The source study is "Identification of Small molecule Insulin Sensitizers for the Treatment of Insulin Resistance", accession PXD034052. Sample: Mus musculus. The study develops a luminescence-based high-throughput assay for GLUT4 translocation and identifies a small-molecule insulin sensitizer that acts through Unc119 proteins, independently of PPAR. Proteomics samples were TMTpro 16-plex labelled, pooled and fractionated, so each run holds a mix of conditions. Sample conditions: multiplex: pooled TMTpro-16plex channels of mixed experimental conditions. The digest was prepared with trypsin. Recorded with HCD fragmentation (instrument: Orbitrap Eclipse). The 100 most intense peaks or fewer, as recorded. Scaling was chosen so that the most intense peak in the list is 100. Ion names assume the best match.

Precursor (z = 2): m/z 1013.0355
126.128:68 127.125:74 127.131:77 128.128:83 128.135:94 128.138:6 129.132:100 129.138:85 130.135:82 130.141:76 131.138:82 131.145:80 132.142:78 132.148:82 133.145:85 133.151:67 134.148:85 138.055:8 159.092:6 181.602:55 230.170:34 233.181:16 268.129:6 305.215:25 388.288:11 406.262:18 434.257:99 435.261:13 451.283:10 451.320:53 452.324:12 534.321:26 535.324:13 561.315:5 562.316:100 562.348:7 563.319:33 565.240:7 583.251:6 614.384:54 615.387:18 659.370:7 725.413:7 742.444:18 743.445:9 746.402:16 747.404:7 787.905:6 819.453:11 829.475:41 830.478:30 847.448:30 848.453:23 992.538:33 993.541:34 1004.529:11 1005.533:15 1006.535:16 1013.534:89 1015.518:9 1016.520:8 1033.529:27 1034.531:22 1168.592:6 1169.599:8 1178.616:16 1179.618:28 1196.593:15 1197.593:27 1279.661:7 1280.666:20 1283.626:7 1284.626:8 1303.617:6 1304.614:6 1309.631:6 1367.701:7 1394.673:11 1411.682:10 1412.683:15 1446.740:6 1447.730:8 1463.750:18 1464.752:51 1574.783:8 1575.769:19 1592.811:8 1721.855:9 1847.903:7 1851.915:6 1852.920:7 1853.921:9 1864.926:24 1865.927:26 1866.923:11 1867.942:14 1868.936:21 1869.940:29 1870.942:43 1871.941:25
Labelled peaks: 562.32 [b2]; 129.13 [reporter ion]; 434.26 [b1]; 128.14 [reporter ion]; 133.15 [reporter ion]; 129.14 [reporter ion]; 134.15 [reporter ion]; 128.13 [reporter ion]; 130.14 [reporter ion]; 132.15 [reporter ion]; 131.14 [reporter ion]; 131.15 [reporter ion]; 132.14 [reporter ion]; 127.13 [reporter ion]; 130.14 [reporter ion]; 127.13 [reporter ion]; 126.13 [reporter ion]; 133.15 [reporter ion]; 614.38 [y2]; 451.32 [y1]; 829.48 [y4]; 993.54 [y5 iso1]; 992.54 [y5]; 563.32 [b2 iso1]; 847.45 [b5]; 830.48 [y4 iso1]; 1033.53 [b6]; 534.32 [a2]; 305.22 [cleaved tag]; 848.45 [b5 iso1]; 1034.53 [b6 iso1]; 742.44 [y3]; 406.26 [a1]; 615.39 [y2 iso1]; 1463.75 [y9]; 746.40 [b4]; 1178.62 [y6]; 1006.54 [a6 iso1]; 1196.59 [b7]; 1005.53 [a6]; 1412.68 [b9 iso1]; 435.26 [b1 iso1]; 535.32 [a2 iso1]; 452.32 [y1 iso1]; 819.45 [a5]; 1004.53 [prec-NH3 2+]; 1411.68 [b9]; 1015.52 [b6-H2O]; 743.45 [y3 iso1]; 1574.78 [y10-NH3]; 1016.52 [b6-H2O iso1]; 1284.63 [b8 iso1]; 1169.60 [a7 iso1]; 1279.66 [y7]; 747.40 [b4 iso1]; 659.37 [b3]; 565.24 [internal-WYSQ]; 1283.63 [b8]; 725.41 [y3-NH3]; 159.09 [Imm-W]; 128.14 [reporter ion]; 1168.59 [a7]
Proposed peptide: (+304.21)-EQPSTWYSQYK(+304.21) (confident, 99%)
Modified residues: a TMTpro tag on the N-terminus and a TMTpro tag on K11
Calculated monoisotopic mass: 2024.0500 Da
Explained intensity: 77%
Protein: Isoform 2 of Collagen alpha-1(V) chain (Col5a1, O88207-2)
Residues: 1698-1708
Observed mass: 2024.056 Da